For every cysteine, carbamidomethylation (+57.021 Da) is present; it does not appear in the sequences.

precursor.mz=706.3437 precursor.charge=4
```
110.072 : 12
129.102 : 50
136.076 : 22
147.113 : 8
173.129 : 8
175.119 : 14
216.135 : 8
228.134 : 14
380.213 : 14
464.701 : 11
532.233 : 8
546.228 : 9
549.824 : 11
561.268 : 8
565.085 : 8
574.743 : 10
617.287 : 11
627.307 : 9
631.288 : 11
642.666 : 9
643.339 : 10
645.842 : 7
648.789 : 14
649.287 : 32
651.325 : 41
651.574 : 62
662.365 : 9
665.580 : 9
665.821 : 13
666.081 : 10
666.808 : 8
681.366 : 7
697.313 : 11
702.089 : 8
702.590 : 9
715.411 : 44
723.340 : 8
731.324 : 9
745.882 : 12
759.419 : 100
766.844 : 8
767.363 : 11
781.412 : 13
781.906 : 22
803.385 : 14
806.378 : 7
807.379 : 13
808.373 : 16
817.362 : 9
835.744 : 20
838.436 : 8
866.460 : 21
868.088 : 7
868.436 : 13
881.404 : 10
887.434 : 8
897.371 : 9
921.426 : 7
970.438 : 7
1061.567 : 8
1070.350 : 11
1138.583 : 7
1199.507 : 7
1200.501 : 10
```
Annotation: 759.419 -> y7, 651.574 -> y25++++ iso1, 651.325 -> y25++++, 136.076 -> Y immonium, 866.460 -> y17++, 835.744 -> y24+++, 808.373 -> b16-H2O++, 803.385 -> y23+++, 380.213 -> y7++, 175.119 -> y1, 781.412 -> y15++, 110.072 -> H immonium, 745.882 -> y14++, 631.288 -> b12++, 881.404 -> b17++, 574.743 -> b11++, 642.666 -> y19+++, 731.324 -> b14++, 665.580 -> y26++++, 817.362 -> b16++, 546.228 -> b10++, 897.371 -> b8, 662.365 -> y6, 1061.567 -> y10, 216.135 -> internal SK, 666.808 -> b13++, 702.089 -> parent-NH3++++, 766.844 -> b15++, 868.088 -> y25+++, 681.366 -> y13++, 645.842 -> y12++
Top candidate: YGPPHETDGHGLAEATQSSKPGSVMLR (99%)
Formula: C120H188N36O41S
Intensity explained: 55%
Taxon: Homo sapiens
Precursor neutral mass: 2821.346 Da
Order not fixed by the main ion series: H5-D8, G9-H10, S18-K20, G22-L26

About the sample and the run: The sample under study is from Homo sapiens. Sample details: strain: HCC1143; material: cells; extract: HLA class I bound peptides (immunoprecipitation); method: Q Exactive. The fragments were produced by HCD.